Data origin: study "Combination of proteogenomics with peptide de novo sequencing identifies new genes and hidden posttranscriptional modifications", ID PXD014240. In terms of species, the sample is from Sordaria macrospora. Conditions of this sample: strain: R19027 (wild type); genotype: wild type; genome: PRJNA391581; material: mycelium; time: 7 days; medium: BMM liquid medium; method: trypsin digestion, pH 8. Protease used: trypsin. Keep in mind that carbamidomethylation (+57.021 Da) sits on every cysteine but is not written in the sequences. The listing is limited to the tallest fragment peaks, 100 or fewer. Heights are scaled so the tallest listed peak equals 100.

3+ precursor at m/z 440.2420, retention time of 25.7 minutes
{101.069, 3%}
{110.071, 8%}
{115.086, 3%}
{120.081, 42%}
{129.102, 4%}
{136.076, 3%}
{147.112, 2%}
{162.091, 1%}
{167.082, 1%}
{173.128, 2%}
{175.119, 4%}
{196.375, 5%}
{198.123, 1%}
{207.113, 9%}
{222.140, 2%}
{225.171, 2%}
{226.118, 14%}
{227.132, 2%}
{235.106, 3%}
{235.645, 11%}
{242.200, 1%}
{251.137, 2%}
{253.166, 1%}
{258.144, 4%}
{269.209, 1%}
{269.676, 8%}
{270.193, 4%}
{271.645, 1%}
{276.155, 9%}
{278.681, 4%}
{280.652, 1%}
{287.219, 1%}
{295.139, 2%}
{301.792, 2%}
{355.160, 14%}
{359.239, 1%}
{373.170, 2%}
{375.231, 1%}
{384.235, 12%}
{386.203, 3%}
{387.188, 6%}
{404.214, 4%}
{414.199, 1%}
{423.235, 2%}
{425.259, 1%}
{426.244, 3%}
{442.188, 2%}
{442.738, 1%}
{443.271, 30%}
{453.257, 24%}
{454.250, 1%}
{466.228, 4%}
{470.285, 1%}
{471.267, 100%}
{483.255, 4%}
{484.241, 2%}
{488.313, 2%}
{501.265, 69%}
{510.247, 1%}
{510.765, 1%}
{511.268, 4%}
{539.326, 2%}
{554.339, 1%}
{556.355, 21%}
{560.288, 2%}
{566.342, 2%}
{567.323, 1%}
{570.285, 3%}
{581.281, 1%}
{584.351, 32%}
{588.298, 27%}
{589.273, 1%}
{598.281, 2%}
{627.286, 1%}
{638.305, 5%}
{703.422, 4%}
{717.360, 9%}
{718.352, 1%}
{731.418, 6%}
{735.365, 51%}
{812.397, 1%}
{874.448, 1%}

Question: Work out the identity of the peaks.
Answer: 147.112: y1 +K, 276.155: y2 +E, 404.214: y3 +Q, 501.265: y4 +P, 251.137: y4(2+), 588.298: y5 +S, 735.365: y6 +F, 270.193: b2 +RL, 384.235: b3 +N, 471.267: b4 +S, 584.351: b5 +I, 731.418: b6 +F, 129.102: y1-H2O, 258.144: y2-H2O, 386.203: y3-H2O, 387.188: y3-NH3, 483.255: y4-H2O, 484.241: y4-NH3, 570.285: y5-H2O, 717.360: y6-H2O, 253.166: b2-NH3, 453.257: b4-H2O, 227.132: b4-H2O(2+), 566.342: b5-H2O, 567.323: b5-NH3, 242.200: a2, 443.271: a4, 556.355: a5, 703.422: a6, 198.123: internal-PQ-CO, 207.113: internal-FS-CO, 226.118: internal-PQ, 235.106: internal-FS, 355.160: internal-PQE, 101.069: immonium Q, 120.081: immonium F

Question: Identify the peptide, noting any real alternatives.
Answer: RLNSIFSPQEK 99%